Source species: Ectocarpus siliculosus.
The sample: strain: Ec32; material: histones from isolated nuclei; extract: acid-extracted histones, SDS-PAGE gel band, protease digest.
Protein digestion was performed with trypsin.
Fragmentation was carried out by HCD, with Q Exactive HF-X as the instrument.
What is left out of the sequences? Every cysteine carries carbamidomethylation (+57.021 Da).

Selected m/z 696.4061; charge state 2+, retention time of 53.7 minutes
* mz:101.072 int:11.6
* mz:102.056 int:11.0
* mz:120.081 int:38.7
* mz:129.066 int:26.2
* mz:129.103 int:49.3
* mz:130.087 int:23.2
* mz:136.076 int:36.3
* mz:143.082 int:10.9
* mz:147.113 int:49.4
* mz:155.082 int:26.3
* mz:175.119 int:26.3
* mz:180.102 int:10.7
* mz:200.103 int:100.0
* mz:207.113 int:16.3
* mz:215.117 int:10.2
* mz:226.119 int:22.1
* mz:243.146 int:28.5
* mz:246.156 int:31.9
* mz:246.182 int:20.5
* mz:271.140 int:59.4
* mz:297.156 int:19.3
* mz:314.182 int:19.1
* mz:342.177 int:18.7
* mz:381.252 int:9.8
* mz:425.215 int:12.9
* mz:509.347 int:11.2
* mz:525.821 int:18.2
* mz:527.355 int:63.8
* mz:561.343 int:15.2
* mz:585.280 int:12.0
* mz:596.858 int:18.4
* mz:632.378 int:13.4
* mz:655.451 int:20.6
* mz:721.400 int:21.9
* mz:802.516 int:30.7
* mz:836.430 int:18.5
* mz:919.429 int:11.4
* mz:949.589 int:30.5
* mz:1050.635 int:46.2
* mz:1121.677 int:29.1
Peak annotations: b3 (200.103) | y5 (527.355) | b4 (271.140) | y1 (147.113) | y1-H2O (129.103) | y9 (1050.635) | F immonium (120.081) | y7 (802.516) | y8 (949.589) | y10 (1121.677) | a4 (243.146) | b2 (129.066) | y1-NH3 (130.087) | y6 (655.451) | y2 (246.182) | a5 (314.182) | b5 (342.177) | y11++ (596.858) | y9++ (525.821) | y10++ (561.343) | y12++ (632.378) | b6-H2O (425.215) | a2 (101.072) | internal AA (143.082) | internal PALV (381.252)
Possible identities:
1. GAAAATFFKPALVK (prob. 0.99)
Molecular formula: C67H106N16O16; Explained intensity: 73%; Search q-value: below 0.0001; Protein: Uncharacterized protein (Esi_0283_0013, D8LK88); Position in protein: 819-832; Order not shown by the fragments: G1-A2, P10-L12